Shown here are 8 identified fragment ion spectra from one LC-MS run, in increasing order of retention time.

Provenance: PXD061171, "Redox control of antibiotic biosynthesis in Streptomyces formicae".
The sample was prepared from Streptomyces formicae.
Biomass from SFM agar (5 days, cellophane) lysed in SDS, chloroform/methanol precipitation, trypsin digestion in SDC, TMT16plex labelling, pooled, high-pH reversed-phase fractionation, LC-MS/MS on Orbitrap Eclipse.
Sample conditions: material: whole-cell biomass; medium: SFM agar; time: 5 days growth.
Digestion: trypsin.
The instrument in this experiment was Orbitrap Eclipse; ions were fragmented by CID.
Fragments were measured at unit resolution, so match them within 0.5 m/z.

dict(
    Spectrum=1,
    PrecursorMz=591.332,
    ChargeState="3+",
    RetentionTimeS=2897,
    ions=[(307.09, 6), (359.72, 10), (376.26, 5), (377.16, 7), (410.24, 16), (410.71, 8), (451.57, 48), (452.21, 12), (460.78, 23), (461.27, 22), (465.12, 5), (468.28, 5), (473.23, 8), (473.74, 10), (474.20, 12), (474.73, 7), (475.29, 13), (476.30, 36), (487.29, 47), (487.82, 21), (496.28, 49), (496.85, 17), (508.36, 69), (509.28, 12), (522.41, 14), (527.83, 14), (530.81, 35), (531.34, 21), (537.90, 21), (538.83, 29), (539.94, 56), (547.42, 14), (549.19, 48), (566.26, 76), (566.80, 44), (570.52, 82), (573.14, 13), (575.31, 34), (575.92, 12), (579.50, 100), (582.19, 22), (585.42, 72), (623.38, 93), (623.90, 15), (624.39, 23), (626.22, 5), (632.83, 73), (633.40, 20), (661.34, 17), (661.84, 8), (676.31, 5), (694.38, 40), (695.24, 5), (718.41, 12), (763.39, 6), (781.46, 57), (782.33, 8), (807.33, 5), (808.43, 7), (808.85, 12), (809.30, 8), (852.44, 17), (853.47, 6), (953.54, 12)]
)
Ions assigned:
- b3++, 359.72
- b4++, 410.24
- b5++, 460.78
- b1, 468.28
- b6-H2O++, 487.29
- b6++, 496.28
- y2, 508.36
- y2 iso1, 509.28
- y8++, 527.83
- b7++, 539.94
- b8++, 575.31
- parent-H2O+++, 585.42
- y3, 623.38
- b9-H2O++, 623.90
- b9++, 632.83
- b10++, 661.34
- y4, 694.38
- y4 iso1, 695.24
- b3, 718.41
- y5-H2O, 763.39
- y5, 781.46
- y5 iso1, 782.33
- y6, 852.44
- y6 iso1, 853.47
- y7, 953.54
Match: [TMTpro]-YIHTTASAN[Deamidated]GK[TMTpro] - firm

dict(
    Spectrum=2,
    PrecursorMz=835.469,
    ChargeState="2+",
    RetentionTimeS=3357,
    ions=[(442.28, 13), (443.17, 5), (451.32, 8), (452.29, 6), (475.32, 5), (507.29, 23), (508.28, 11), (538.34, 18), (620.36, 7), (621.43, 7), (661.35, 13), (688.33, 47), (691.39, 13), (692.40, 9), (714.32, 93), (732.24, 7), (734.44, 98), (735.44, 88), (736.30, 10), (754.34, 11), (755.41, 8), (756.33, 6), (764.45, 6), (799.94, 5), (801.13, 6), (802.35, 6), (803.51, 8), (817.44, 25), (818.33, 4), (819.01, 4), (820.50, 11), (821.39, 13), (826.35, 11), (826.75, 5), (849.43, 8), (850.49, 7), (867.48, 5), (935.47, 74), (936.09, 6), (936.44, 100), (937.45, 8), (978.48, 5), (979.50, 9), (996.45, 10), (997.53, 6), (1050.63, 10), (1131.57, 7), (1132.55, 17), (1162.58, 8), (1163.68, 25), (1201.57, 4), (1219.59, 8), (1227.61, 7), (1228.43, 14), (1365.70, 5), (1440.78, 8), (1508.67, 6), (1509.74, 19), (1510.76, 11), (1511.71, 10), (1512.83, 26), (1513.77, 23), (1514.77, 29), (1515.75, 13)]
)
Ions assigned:
- y1, 451.32
- b2, 507.29
- y2, 538.34
- b4, 691.39
- y4, 734.44
- b5-H2O, 802.35
- b5, 820.50
- y5, 849.43
- b6, 935.47
- y6, 978.48
- b8, 1131.57
- y8, 1162.58
- b9-NH3, 1201.57
Match: [TMTpro]-SDLAEDPVSK[TMTpro] picked at isotope +1 - firm

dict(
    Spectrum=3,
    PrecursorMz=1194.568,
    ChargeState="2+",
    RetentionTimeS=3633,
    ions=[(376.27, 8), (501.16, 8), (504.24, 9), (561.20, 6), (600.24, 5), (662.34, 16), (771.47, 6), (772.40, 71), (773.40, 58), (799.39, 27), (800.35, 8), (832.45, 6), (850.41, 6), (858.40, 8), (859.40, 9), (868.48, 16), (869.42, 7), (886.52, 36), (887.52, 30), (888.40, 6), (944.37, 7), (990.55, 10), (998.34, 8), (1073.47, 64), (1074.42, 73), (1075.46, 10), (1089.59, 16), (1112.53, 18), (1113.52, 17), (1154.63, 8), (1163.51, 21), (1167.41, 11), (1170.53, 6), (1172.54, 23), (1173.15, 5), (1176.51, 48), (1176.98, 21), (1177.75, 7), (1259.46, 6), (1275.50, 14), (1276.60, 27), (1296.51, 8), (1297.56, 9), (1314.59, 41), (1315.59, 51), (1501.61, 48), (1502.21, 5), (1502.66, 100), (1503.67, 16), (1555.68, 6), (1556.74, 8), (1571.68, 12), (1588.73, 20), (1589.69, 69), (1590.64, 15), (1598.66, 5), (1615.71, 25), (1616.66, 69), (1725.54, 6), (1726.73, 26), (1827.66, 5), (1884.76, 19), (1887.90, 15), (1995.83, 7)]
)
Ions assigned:
- b1, 376.27
- y3, 501.16
- b2, 504.24
- b3, 561.20
- y4, 600.24
- b4, 662.34
- a5, 771.47
- y6, 772.40
- b5, 799.39
- b5 iso1, 800.35
- a6, 858.40
- b6-H2O, 868.48
- b6, 886.52
- y8, 1073.47
- b8, 1112.53
- y9-H2O, 1170.53
- y10, 1275.50
- b10-H2O, 1296.51
- b10-NH3, 1297.56
- b10, 1314.59
- y12, 1501.61
- y13-NH3, 1571.68
- y13, 1588.73
- b12-NH3, 1598.66
- b12, 1615.71
Match: [TMTpro]-AQGTHSPESDWDTAVYYR picked at isotope +1 - firm

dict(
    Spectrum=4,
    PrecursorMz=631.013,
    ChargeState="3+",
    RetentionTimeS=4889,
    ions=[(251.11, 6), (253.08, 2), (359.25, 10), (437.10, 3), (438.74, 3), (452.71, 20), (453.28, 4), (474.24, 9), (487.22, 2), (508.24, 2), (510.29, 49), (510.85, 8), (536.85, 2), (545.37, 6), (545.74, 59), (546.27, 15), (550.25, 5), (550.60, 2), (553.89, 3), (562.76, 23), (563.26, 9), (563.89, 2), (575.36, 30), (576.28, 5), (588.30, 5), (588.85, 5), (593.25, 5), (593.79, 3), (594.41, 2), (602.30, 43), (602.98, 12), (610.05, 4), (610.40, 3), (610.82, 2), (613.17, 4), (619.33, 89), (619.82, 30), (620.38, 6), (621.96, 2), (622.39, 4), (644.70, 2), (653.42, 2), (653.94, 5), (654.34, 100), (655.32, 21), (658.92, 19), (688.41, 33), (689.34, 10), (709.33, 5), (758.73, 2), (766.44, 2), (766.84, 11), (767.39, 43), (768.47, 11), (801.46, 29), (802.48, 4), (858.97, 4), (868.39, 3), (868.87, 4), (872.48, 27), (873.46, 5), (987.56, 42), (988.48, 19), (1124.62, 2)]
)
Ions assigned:
- y3, 359.25
- b5++, 452.71
- y4, 474.24
- b6++, 510.29
- b7++, 545.74
- y10++, 562.76
- y5, 575.36
- y5 iso1, 576.28
- b8++, 602.30
- y11++, 619.33
- b3, 654.34
- b3 iso1, 655.32
- b9++, 658.92
- y6, 688.41
- y6 iso1, 689.34
- b10++, 709.33
- b11++, 766.84
- b4, 767.39
- b4 iso1, 768.47
- y7, 801.46
- y7 iso1, 802.48
- b13++, 858.97
- y8, 872.48
- y8 iso1, 873.46
- y9, 987.56
- y9 iso1, 988.48
- y10, 1124.62
Match: [TMTpro]-AYDIHDALLTDLAR - firm

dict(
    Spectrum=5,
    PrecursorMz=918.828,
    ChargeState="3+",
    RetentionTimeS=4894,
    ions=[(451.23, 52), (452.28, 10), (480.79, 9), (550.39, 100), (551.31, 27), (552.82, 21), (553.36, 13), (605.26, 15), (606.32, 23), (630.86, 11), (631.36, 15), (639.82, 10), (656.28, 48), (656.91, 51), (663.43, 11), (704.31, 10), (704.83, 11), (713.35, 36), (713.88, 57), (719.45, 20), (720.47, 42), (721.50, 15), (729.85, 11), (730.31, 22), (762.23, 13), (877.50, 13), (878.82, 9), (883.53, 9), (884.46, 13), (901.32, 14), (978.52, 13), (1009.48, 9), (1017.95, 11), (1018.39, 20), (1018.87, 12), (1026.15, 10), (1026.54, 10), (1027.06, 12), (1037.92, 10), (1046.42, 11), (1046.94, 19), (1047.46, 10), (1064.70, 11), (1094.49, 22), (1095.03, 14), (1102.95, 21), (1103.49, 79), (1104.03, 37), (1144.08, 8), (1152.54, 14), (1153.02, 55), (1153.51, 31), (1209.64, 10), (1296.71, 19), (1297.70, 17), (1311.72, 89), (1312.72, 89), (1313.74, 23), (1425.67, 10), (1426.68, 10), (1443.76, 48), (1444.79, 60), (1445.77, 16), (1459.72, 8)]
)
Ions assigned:
- y1, 451.23
- y1 iso1, 452.28
- y2, 550.39
- y2 iso1, 551.31
- b10++, 605.26
- b3, 606.32
- b11-H2O++, 639.82
- y9++, 656.28
- y3, 663.43
- b12-H2O++, 713.35
- b4, 719.45
- y4, 720.47
- y4 iso1, 721.50
- y10++, 729.85
- b6, 877.50
- y5, 883.53
- b7, 978.52
- b17++, 1017.95
- b18++, 1046.42
- b19++, 1103.49
- b20++, 1153.02
- b10, 1209.64
- b11, 1296.71
- b11 iso1, 1297.70
- y9, 1311.72
- y9 iso1, 1312.72
- b12, 1443.76
Match: [TMTpro]-TTVLGTTSGSSFPTN[Deamidated]DYGIVK[TMTpro] - good

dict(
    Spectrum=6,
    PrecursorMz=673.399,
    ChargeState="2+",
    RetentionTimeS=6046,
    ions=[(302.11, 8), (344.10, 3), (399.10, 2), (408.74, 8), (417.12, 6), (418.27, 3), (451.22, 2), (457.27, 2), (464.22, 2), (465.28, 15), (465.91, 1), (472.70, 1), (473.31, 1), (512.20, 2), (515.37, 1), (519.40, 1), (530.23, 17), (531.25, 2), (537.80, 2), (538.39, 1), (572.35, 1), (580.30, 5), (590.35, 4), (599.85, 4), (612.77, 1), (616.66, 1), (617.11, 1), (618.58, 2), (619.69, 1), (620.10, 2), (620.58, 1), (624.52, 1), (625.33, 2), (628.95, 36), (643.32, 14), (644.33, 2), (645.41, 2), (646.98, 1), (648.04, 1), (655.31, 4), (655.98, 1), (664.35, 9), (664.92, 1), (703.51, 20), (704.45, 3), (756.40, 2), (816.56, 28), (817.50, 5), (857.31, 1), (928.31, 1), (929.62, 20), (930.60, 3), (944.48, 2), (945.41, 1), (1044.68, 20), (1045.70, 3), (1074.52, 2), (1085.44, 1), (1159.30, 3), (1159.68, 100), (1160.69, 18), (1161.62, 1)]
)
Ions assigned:
- y3, 302.11
- y4, 417.12
- b1, 418.27
- y5-H2O, 512.20
- y5, 530.23
- y5 iso1, 531.25
- b3, 590.35
- y6, 643.32
- y6 iso1, 644.33
- parent-H2O++, 664.35
- b4, 703.51
- b4 iso1, 704.45
- y7, 756.40
- b5, 816.56
- b5 iso1, 817.50
- b6, 929.62
- b6 iso1, 930.60
- b7, 1044.68
- b7 iso1, 1045.70
- b8, 1159.68
- b8 iso1, 1160.69
Match: [TMTpro]-LTALLLDDPA - firm

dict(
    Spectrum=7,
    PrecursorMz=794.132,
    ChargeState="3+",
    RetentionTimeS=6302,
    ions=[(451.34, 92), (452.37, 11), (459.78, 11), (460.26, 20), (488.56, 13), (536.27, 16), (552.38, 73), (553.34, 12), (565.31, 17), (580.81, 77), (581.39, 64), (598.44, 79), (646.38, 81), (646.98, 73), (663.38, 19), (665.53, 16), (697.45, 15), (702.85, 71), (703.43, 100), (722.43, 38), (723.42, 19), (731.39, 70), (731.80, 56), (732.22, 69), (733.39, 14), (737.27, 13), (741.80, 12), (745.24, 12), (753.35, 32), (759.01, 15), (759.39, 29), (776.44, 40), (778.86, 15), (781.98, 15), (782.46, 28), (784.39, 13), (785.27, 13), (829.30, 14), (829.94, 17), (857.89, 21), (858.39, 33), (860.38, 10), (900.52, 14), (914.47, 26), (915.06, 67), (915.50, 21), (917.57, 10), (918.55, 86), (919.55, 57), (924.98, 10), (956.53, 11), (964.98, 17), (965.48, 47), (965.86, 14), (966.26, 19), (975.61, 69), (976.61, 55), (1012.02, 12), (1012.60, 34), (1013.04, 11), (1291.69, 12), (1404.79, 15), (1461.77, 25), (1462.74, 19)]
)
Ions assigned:
- y1, 451.34
- y1 iso1, 452.37
- y2, 552.38
- y2 iso1, 553.34
- b9++, 580.81
- b10++ or y10++, 646.38
- y3, 665.53
- b11++, 702.85
- y4, 722.43
- y4 iso1, 723.42
- b12++, 731.39
- b14++, 829.94
- b15++, 858.39
- y6-H2O or b6-NH3, 900.52
- b16++, 914.47
- b6, 917.57
- y6, 918.55
- y6 iso1, 919.55
- b17++, 965.48
- y7, 975.61
- b10, 1291.69
- b11, 1404.79
- b12, 1461.77
- b12 iso1, 1462.74
Match: [TMTpro]-DDVVAITAAMLGPVGLTK[TMTpro] picked at isotope +1 - firm

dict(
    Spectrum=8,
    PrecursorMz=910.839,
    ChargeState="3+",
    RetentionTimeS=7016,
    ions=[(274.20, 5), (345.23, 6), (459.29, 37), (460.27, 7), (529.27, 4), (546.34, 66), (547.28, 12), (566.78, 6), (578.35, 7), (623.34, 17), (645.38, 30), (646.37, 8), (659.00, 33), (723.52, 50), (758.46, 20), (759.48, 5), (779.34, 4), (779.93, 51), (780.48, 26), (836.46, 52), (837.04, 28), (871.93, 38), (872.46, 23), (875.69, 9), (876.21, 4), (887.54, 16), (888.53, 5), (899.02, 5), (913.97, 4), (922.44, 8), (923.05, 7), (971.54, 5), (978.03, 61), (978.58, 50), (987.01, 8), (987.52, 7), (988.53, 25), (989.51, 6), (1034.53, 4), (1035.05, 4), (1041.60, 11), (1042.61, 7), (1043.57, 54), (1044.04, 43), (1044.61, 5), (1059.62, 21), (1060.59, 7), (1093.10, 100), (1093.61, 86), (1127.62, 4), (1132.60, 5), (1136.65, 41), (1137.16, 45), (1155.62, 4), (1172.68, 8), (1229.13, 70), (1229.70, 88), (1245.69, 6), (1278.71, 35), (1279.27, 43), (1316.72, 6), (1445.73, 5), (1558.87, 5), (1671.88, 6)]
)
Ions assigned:
- y2, 274.20
- y3, 345.23
- y4, 459.29
- y4 iso1, 460.27
- y5-NH3, 529.27
- y5, 546.34
- y5 iso1, 547.28
- b7++, 566.78
- b2, 578.35
- b8++, 623.34
- y6, 645.38
- y6 iso1, 646.37
- b9++, 659.00
- b10++, 723.52
- y7, 758.46
- y7 iso1, 759.48
- b11++, 779.93
- b12++, 836.46
- b13++, 871.93
- y8, 887.54
- y17-H2O++, 899.02
- b14++, 922.44
- y9-NH3, 971.54
- b15-H2O++, 978.03
- b15++, 987.01
- y9, 988.53
- y9 iso1, 989.51
- b16-H2O++, 1034.53
- y10-H2O, 1041.60
- b16++, 1043.57
- y10, 1059.62
- y10 iso1, 1060.59
- b17++, 1093.10
- b18-H2O++, 1127.62
- b7, 1132.60
- b18++, 1136.65
- y11-NH3, 1155.62
- y11, 1172.68
- b20++, 1229.13
- b8, 1245.69
- b21++, 1278.71
- b9, 1316.72
- b10, 1445.73
- b11, 1558.87
- b12, 1671.88
Match: [TMTpro]-C[Carbamidomethyl]LPQLTDLAELLATELVSNAVR - firm